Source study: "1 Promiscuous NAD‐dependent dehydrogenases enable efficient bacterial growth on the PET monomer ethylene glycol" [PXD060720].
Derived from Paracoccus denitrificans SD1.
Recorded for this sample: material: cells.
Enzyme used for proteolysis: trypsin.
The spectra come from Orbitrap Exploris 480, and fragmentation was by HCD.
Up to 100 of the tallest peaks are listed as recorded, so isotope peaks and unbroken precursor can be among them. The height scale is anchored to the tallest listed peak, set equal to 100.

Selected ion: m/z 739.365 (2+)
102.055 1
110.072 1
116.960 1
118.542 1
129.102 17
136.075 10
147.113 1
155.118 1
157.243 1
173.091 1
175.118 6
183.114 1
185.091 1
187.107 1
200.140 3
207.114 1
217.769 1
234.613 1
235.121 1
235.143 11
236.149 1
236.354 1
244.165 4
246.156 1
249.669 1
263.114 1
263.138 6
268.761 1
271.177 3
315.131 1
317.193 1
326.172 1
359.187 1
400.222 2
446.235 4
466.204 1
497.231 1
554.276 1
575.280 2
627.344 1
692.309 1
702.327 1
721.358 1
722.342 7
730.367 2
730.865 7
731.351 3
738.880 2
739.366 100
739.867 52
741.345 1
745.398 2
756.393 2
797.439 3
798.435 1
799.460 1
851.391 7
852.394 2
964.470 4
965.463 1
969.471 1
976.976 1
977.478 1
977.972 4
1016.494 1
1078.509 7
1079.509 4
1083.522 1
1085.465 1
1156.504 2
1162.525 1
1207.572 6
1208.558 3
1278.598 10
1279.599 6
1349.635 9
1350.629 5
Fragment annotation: immonium E 102.055, y1 175.118, b2-NH3 183.114, b2 200.140, y2 246.156, b3 271.177, internal-AEN 315.131, y3 317.193, b4 400.222, y4 446.235, b5-NH3 497.231, y5 575.280, b6 627.344, y6 722.342, parent-H2O++ 730.367, parent-NH3++ 730.865, parent++ 739.366, parent++ isotope 739.867, b7 756.393, y7 851.391, y7 isotope 852.394, y8 964.470, y9 1078.509, y9 isotope 1079.509, y10 1207.572, y11 1278.598, y11 isotope 1279.599, y12 1349.635, y12 isotope 1350.629
Proposed peptide: KAAENLEFEEAAR [0.99]
Monoisotopic mass: 1476.7209 Da
Share of listed intensity explained: 72%
Bonds covered: 12 of 12
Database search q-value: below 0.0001
Protein match: UvrABC system protein B (uvrB, A1B1L9)
Protein positions: 671-683
Taxon: Paracoccus denitrificans
Measured neutral mass: 1476.715 Da